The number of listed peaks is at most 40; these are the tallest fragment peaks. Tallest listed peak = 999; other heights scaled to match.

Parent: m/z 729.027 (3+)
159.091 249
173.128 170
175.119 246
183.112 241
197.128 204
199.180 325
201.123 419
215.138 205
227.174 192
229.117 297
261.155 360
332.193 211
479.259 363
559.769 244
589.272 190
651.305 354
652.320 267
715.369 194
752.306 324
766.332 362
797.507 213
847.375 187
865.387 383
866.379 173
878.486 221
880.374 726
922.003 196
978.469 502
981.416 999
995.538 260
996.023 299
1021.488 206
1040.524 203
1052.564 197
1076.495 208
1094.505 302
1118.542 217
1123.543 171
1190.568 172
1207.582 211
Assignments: 261.155: y2 +NK, 332.193: y3 +A, 479.259: y4 +F, 651.305: y6 +GD, 766.332: y7 +D, 880.374: y8 +N, 981.416: y9 +T, 1094.505: y10 +L, 1207.582: y11 +L, 229.117: b2 +LD, 752.306: b7, 865.387: b8 +L, 978.469: b9 +L, 1076.495: y10-18, 1190.568: y11-17, 652.320: y12-17^2, 847.375: b8-18, 201.123: a2, 197.128: int(LT-18), 199.180: int(LL-28), 215.138: int(LT), 227.174: int(LL)
Call: LDYDTSGLLLLTNDGDFANK [99%]
Molecular formula: C96H149N23O35
Calculated monoisotopic mass: 2184.0586 Da
Matched intensity: 66%
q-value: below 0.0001
Protein match: Pseudouridine synthase (BATR1942_09460, A0ABN3ZA07)
Protein positions: 101-120
Protein's organism: Bacillus atrophaeus
Order not shown by the fragments: L1-D2, Y3-G7, G15-D16, N19-K20

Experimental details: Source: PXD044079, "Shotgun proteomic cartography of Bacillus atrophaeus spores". Taxonomy: Bacillus atrophaeus ATCC 9372. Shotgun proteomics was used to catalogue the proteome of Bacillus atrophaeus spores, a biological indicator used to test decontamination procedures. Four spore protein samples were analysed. Sample conditions: strain: ATCC 9372; material: spores; extract: SDS-PAGE single band, trypsin digest. The proteins were cleaved with trypsin. Note that the instrument was Q Exactive HF.